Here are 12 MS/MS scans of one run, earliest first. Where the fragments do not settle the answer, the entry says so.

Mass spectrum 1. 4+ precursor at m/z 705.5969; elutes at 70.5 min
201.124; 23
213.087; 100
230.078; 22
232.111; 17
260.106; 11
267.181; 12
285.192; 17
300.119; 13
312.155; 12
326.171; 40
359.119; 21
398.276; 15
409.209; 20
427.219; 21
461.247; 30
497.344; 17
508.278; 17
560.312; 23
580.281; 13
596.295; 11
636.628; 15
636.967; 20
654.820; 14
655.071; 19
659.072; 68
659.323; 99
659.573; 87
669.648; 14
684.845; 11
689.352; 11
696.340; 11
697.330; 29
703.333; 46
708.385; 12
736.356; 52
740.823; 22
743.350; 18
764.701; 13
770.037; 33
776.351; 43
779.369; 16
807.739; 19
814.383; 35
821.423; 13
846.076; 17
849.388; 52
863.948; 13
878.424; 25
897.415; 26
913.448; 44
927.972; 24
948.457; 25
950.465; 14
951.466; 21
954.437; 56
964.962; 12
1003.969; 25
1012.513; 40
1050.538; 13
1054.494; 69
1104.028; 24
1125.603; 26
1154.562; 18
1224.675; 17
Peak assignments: 300.119 = int. SPD, 326.171 = int. PDL, 427.219 = int. PDLT, 461.247 = y5, 560.312 = y6, 596.295 = y11^2, 636.628 = y17^3, 636.967 = y17^3 isotope, 659.072 = y24^4, 659.323 = y24^4 isotope, 659.573 = y24^4 2nd isotope, 669.648 = y18^3, 689.352 = y7, 703.333 = y19^3, 736.356 = y20^3, 740.823 = y13^2, 770.037 = y21^3, 776.351 = y14^2, 807.739 = y22^3, 846.076 = y23^3, 849.388 = y8, 878.424 = y24^3, 897.415 = y16^2, 948.457 = y9, 954.437 = y17^2, 1003.969 = y18^2, 1054.494 = y19^2, 1104.028 = y20^2, 1154.562 = y21^2
ID: VSPDLTVTVNGK[+57.0215]AC[+57.0215]EDKVC[+57.0215]EVSGAAR (0.70)
Observed mass: 2818.358 Da

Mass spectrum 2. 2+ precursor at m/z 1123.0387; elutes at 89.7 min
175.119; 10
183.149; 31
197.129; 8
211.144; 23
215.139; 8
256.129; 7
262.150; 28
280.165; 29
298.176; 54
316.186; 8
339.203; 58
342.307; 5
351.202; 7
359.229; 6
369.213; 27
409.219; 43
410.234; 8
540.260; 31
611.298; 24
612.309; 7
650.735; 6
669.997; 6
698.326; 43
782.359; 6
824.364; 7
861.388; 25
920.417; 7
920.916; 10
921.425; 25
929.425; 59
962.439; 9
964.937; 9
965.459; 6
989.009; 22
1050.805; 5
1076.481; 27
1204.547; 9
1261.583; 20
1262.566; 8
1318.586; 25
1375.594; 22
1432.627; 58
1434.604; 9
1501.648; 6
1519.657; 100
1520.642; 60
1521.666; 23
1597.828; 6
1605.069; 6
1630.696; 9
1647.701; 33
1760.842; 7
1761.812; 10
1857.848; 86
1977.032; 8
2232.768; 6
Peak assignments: 175.119 = y1, 183.149 = int. PL-CO, 197.129 = b2-H2O, 211.144 = int. PL, 215.139 = b2, 262.150 = y2, 298.176 = b3-H2O, 316.186 = b3, 339.203 = int. PLQ, 369.213 = b4-H2O, 409.219 = y3, 540.260 = y4, 611.298 = y5, 698.326 = y6, 824.364 = y16^2, 861.388 = y7, 920.417 = y18-H2O^2, 920.916 = y18-NH3^2, 921.425 = y18-NH3^2 isotope, 929.425 = y18^2, 962.439 = y8, 964.937 = y19^2, 1076.481 = y9, 1204.547 = y10, 1318.586 = y12, 1375.594 = y13, 1432.627 = y14, 1501.648 = y15-H2O, 1519.657 = y15, 1630.696 = y16-NH3, 1647.701 = y16, 1857.848 = y18
ID: ITTAPLQSGGGGQNTYSAMFSR via the M+1 peak (0.99)
Modified residues: none
Chemical formula: C95H150N28O33S
Bonds covered: 18 of 21
Species: Nematostella vectensis
Observed mass: 2244.063 Da (M+1 peak)

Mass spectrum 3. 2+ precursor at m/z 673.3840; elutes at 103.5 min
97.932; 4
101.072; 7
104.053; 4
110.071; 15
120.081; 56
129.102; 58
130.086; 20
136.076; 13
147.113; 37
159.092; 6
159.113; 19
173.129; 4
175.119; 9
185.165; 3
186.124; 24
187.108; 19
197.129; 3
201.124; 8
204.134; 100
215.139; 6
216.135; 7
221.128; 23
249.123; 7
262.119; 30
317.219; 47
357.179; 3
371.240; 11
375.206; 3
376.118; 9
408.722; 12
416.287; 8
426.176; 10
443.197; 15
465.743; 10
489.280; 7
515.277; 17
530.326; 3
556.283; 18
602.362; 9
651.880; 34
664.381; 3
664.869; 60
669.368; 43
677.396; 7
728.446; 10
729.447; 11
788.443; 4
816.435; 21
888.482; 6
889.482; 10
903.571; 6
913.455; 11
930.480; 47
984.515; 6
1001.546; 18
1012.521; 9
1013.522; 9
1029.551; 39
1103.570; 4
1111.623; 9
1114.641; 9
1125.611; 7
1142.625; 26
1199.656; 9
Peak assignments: 101.072 = Imm-Q, 120.081 = Imm-F, 129.102 = y1-H2O, 130.086 = y1-NH3, 147.113 = y1, 186.124 = y2-H2O, 187.108 = y2-NH3, 204.134 = y2, 262.119 = int. FN, 317.219 = y3, 357.179 = int. QDI, 375.206 = int. IFN, 408.722 = b6^2, 416.287 = y4, 426.176 = b3-NH3, 443.197 = b3, 465.743 = b7^2, 515.277 = b8^2, 530.326 = y5, 556.283 = b4, 664.381 = p-H2O^2, 664.869 = p-NH3^2, 669.368 = b5, 677.396 = y6, 788.443 = a6, 816.435 = b6, 903.571 = y8, 913.455 = b7-NH3, 930.480 = b7, 1001.546 = a8, 1012.521 = b8-NH3, 1013.522 = b8-NH3 isotope, 1029.551 = b8, 1114.641 = a9, 1125.611 = b9-NH3, 1142.625 = b9, 1199.656 = b10
ID: [+43.0058]-RQDIIFNVIGK (0.65)
Observed mass: 1344.753 Da

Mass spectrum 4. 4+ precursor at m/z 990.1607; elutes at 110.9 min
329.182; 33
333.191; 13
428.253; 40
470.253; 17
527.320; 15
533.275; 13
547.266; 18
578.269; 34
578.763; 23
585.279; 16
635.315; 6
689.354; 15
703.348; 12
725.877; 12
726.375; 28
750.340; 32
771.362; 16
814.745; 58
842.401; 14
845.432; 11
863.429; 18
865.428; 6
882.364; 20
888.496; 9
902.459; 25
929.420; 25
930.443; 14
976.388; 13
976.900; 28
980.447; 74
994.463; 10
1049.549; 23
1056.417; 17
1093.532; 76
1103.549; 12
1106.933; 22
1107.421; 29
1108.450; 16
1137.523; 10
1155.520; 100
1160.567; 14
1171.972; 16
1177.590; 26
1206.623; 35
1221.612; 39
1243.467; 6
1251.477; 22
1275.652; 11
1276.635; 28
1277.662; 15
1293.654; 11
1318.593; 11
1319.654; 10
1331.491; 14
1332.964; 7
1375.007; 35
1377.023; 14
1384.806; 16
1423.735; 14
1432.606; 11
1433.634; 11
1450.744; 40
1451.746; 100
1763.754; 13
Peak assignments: 333.191 = y2, 470.253 = y3, 547.266 = b10^2, 578.269 = y9^2, 585.279 = y4, 635.315 = int. PHISAE, 771.362 = y5, 842.401 = y6, 865.428 = b8, 882.364 = y15^2, 929.420 = y7, 976.388 = y17^2, 980.447 = b9, 1056.417 = y18^2, 1093.532 = b10, 1106.933 = y19^2, 1137.523 = y9-H2O, 1155.520 = y9, 1206.623 = b11, 1251.477 = y21^2, 1275.652 = b12-H2O, 1293.654 = b12, 1318.593 = y10, 1331.491 = y22^2, 1375.007 = y23^2, 1432.606 = y12, 1763.754 = y15
ID: VMPHISAEDLLSC[+57.0215]C[+57.0215]ETC[+57.0215]GMGC[+57.0215]NGGYPESAWDHWK via the M+3 peak (0.99)
Modified residues: carbamidomethylation on C13, carbamidomethylation on C14, carbamidomethylation on C17 and carbamidomethylation on C21
Chemical formula: C166H244N46O55S6
Bonds covered: 19 of 33
Species: Nematostella vectensis
Observed mass: 3956.614 Da (M+3 peak)

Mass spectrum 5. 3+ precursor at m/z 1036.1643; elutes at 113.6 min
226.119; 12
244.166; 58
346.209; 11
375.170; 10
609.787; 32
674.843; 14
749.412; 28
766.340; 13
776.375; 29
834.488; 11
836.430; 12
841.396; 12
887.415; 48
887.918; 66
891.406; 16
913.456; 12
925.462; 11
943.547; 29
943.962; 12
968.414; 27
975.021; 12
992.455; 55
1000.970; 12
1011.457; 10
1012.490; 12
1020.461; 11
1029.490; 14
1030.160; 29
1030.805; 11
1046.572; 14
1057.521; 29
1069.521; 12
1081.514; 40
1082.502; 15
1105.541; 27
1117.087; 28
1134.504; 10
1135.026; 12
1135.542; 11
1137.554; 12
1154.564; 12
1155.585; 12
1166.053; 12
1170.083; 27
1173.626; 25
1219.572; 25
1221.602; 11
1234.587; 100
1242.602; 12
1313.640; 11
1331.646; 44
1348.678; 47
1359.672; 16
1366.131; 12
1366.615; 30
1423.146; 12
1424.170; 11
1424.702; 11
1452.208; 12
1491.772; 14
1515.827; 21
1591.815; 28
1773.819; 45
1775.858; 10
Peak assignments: 346.209 = y3, 375.170 = b3, 609.787 = b10^2, 766.340 = b6, 776.375 = y7, 887.415 = y16^2, 887.918 = b15-NH3^2, 891.406 = y8, 943.962 = y17^2, 968.414 = b8, 992.455 = y9, 1012.490 = y18^2, 1029.490 = p-H2O^3, 1081.514 = b9, 1105.541 = y10, 1170.083 = y21^2, 1221.602 = b21^2, 1242.602 = y11, 1313.640 = y12, 1331.646 = b11, 1423.146 = y25^2, 1773.819 = y16
ID: KMDEYVAMLHLPTFDAHLTDLSDDQAK via the M+2 peak (0.99)
Modified residues: none
Chemical formula: C136H210N34O45S2
Bonds covered: 15 of 26
Species: Nematostella vectensis
Observed mass: 3105.471 Da (M+2 peak)

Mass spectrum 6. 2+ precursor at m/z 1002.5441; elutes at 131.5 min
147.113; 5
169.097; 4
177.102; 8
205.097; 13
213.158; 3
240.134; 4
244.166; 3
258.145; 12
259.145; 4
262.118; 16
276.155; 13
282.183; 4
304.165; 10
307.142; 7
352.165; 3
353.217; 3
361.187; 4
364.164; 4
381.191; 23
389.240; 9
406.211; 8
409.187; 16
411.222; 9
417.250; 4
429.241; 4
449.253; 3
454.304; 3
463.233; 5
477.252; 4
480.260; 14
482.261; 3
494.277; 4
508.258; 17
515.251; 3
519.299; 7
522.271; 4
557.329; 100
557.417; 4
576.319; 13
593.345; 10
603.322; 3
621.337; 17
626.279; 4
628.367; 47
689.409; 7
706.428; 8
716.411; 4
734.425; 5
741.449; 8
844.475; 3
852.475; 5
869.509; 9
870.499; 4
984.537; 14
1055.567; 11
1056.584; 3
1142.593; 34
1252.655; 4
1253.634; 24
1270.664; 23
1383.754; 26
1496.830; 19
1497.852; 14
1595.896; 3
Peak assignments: 147.113 = y1, 169.097 = int. AP, 177.102 = a2, 205.097 = b2, 213.158 = int. VL, 240.134 = int. APA, 258.145 = y2-H2O, 262.118 = b3, 276.155 = y2, 282.183 = int. IAP, 304.165 = int. GFV, 352.165 = int. FGF, 353.217 = int. IAPA, 381.191 = a4, 389.240 = y3, 409.187 = b4, 411.222 = int. PAIE, 417.250 = int. GFVL, 454.304 = int. VLLQ, 480.260 = a5, 508.258 = b5, 557.329 = y5, 593.345 = a6, 621.337 = b6, 628.367 = y6, 706.428 = a7, 716.411 = b7-H2O, 734.425 = b7, 741.449 = y7, 844.475 = b8-H2O, 852.475 = y8-NH3, 869.509 = y8, 984.537 = y9, 1055.567 = y10, 1252.655 = y12-H2O, 1253.634 = y12-NH3, 1270.664 = y12, 1383.754 = y13, 1496.830 = y14, 1595.896 = y15
ID: GFGFVLLQSADQIAPAIEK (0.75)
Observed mass: 2003.074 Da

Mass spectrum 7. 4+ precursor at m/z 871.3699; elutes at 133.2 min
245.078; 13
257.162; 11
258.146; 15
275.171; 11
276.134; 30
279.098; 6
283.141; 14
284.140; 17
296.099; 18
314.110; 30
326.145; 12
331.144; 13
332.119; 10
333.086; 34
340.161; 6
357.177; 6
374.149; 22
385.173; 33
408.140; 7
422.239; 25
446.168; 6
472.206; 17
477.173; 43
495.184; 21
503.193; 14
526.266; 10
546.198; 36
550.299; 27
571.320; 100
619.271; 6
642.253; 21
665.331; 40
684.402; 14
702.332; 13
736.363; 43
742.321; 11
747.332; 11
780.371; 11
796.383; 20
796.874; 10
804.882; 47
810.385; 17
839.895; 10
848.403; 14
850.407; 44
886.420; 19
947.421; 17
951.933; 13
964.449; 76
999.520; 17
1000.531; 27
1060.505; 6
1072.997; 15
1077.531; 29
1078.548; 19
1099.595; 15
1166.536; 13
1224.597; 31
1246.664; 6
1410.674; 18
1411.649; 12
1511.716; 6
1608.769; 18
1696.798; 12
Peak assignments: 245.078 = int. DE, 257.162 = y2-H2O, 258.146 = y2-NH3, 275.171 = y2, 276.134 = int. FQ, 279.098 = int. YD, 331.144 = int. LC[+57.0215]G, 333.086 = int. C[+57.0215]GD, 374.149 = b3, 385.173 = int. PTGE, 408.140 = int. YDE, 422.239 = y3, 446.168 = int. LC[+57.0215]GD, 546.198 = b5, 550.299 = y4, 665.331 = y5, 736.363 = y6, 796.383 = y14-NH3^2, 804.882 = y14^2, 839.895 = y15-NH3^2, 848.403 = y15^2, 850.407 = y7, 947.421 = y8-NH3, 964.449 = y8, 1060.505 = y9-NH3, 1077.531 = y9, 1224.597 = y10, 1410.674 = y12, 1511.716 = y13, 1608.769 = y14
ID: [+43.0058]-GLC[+57.0215]GDMNGEQYDEFQSPTGEFLNNADQFQK (0.80)
Observed mass: 3481.450 Da

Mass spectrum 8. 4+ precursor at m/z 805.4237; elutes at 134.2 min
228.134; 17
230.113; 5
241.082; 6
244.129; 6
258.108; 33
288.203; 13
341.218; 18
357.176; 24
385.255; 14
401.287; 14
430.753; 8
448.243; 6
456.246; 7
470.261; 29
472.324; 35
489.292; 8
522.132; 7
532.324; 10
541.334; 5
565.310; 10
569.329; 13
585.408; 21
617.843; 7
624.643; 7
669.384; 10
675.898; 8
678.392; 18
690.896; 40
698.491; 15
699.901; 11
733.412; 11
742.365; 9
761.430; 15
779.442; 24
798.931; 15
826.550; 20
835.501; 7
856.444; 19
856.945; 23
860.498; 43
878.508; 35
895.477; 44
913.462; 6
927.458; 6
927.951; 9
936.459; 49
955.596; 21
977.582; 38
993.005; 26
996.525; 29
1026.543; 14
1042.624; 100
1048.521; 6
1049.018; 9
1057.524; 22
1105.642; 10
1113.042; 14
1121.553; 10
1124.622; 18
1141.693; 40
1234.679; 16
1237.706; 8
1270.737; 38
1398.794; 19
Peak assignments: 228.134 = int. VQ, 230.113 = int. QE-CO, 244.129 = b2, 258.108 = int. QE, 288.203 = y2, 357.176 = int. VQE, 385.255 = y3, 430.753 = b8-H2O^2, 448.243 = y7^2, 456.246 = int. VVQE, 470.261 = int. VQEL, 489.292 = b9^2, 522.132 = int. C[+57.0215]DMD, 532.324 = y4, 565.310 = b5, 617.843 = b11^2, 624.643 = y15^3, 669.384 = y5, 675.898 = y11^2, 678.392 = b6, 733.412 = y12^2, 761.430 = b7-H2O, 779.442 = b7, 798.931 = y13^2, 856.444 = y14^2, 856.945 = y14^2 isotope, 860.498 = b8-H2O, 878.508 = b8, 895.477 = y7, 927.458 = y15-H2O^2, 927.951 = y15-NH3^2, 936.459 = y15^2, 977.582 = b9, 993.005 = y16^2, 996.525 = y8, 1048.521 = y17-H2O^2, 1049.018 = y17-NH3^2, 1057.524 = y17^2, 1105.642 = b10, 1113.042 = y18-NH3^2, 1121.553 = y18^2, 1124.622 = y9, 1234.679 = b11, 1237.706 = y10
ID: [+43.0058]-VTLAHLTVVQELC[+57.0215]DMDLLKTPEHFPIR (0.65)
Observed mass: 3217.666 Da

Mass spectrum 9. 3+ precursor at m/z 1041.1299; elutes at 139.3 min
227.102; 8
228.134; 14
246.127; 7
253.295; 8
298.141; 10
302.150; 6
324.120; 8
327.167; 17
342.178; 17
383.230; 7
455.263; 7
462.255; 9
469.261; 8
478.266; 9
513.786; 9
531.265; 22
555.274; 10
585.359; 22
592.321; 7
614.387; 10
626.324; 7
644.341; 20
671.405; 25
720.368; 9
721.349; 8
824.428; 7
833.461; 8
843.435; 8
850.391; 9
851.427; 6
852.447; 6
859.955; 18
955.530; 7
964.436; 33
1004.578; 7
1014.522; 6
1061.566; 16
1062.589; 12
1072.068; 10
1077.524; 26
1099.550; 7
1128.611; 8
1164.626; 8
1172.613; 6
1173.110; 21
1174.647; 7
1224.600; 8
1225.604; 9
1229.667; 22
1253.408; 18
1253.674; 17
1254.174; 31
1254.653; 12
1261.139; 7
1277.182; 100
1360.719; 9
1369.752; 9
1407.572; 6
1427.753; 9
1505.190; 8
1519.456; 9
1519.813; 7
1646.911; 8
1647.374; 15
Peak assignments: 462.255 = y4, 721.349 = y6, 850.391 = y7, 964.436 = y8, 1077.524 = y9, 1224.600 = y10, 1225.604 = y10 isotope
ID: AQEENDAQM[+15.9949]QDFIEETFLNEQMDSIK via the M+2 peak (0.55)
Observed mass: 3120.368 Da (M+2 peak)

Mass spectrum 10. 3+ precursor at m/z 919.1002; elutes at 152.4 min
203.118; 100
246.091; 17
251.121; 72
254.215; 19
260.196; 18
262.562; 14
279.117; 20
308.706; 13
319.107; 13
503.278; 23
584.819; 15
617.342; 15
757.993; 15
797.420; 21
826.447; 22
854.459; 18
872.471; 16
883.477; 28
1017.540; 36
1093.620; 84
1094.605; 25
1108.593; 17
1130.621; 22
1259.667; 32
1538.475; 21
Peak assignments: 251.121 = a2, 260.196 = y2, 279.117 = b2, 503.278 = y4, 854.459 = y7, 1017.540 = y8, 1130.621 = y9, 1259.667 = y10
ID: FMN[+0.9840]DQEAWMELVELYITHQDLK via the M+1 peak (0.60) or FMNDQEAWMELVELYITHQDLK via the M+2 peak (0.20) or FMNDQ[+0.9840]EAWMELVELYITHQDLK via the M+1 peak (0.15)
Either deamidation, or the instrument picked a heavier isotope.
Species: Nematostella vectensis
Observed mass: 2754.279 Da (M+1 peak)

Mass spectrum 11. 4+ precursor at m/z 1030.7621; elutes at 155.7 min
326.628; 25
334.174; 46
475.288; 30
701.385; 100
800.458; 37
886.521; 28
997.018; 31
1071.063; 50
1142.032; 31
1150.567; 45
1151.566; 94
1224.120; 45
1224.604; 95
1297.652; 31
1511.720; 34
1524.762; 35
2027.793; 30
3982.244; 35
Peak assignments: 334.174 = b3, 475.288 = y4, 701.385 = y6, 800.458 = y7, 997.018 = y18^2, 1150.567 = y20^2, 1224.120 = y21^2, 1297.652 = y22^2, 1524.762 = b14
ID: GYLVGDKITYADIDFFC[+57.0215]FFNGFINSGKLDVPEQLSK via the M+2 peak (0.60)
Observed mass: 4119.019 Da (M+2 peak)

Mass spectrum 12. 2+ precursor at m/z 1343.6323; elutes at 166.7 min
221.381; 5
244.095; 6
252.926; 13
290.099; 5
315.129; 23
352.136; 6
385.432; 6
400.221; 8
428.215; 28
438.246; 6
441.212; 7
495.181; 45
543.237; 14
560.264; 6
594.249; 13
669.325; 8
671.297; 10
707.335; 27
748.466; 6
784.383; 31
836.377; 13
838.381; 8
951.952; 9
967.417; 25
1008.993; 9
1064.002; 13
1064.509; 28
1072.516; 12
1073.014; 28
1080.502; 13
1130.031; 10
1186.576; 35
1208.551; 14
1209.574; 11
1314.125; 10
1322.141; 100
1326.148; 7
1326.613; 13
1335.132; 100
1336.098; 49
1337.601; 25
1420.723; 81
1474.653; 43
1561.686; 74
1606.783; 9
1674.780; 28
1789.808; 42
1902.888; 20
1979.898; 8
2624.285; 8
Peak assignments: 244.095 = int. DQ, 315.129 = b3, 400.221 = a4, 428.215 = b4, 495.181 = y3, 543.237 = b5, 594.249 = y4, 671.297 = b6, 707.335 = y5, 784.383 = b7, 836.377 = y6, 951.952 = y15^2, 967.417 = y7, 1064.002 = y17-NH3^2, 1064.509 = y17-NH3^2 isotope, 1072.516 = y17^2, 1073.014 = y17^2 isotope, 1080.502 = y8, 1130.031 = y18^2, 1186.576 = y19^2, 1208.551 = y9, 1335.132 = p-NH3^2, 1337.601 = y10, 1474.653 = y11, 1561.686 = y12, 1606.783 = b14, 1674.780 = y13, 1789.808 = y14, 1902.888 = y15
ID: [+43.0058]-GVDLDQLLDLSHEQLMELVC[+57.0215]C[+57.0215]R (0.65)
Observed mass: 2685.250 Da

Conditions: The origin of the sample is Nematostella vectensis. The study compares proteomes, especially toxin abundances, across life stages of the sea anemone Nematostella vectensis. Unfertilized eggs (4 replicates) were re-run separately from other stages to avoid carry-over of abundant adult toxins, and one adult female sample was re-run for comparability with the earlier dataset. Proteolytic enzyme: trypsin. Acquisition: HCD on Q Exactive.